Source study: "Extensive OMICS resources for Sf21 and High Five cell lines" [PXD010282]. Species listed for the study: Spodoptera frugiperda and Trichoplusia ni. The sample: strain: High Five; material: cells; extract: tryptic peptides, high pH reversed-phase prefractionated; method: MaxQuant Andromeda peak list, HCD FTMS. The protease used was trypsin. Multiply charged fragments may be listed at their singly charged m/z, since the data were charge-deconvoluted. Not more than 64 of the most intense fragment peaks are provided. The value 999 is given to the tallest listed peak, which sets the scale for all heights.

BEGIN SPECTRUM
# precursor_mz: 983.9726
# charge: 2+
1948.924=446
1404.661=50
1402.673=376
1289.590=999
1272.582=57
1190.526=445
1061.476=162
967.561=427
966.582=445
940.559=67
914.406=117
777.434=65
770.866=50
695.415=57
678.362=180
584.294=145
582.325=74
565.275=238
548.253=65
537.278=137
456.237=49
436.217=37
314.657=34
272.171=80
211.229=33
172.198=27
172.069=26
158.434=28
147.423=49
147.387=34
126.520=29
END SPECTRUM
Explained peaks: 456.237 (y(4)) | 584.294 (y(5) +Q) | 914.406 (y(8) +SQD) | 1061.476 (y(9) +F) | 1190.526 (y(10) +E) | 1289.590 (y(11) +V) | 1402.673 (y(12) +I) | 565.275 (b(5)) | 678.362 (b(6) +I) | 777.434 (b(7) +V) | 1272.582 (y(11)-NH3) | 548.253 (b(5)-NH3) | 537.278 (a(5))
First choice: ELANHIVEFSQDQHGSR, 0.90
Molecular formula: C83H127N27O29 | Theoretical neutral mass: 1965.9293 Da | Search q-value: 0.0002 | Residues whose order the peaks leave open: E1-H5, S10-D12, H14-R17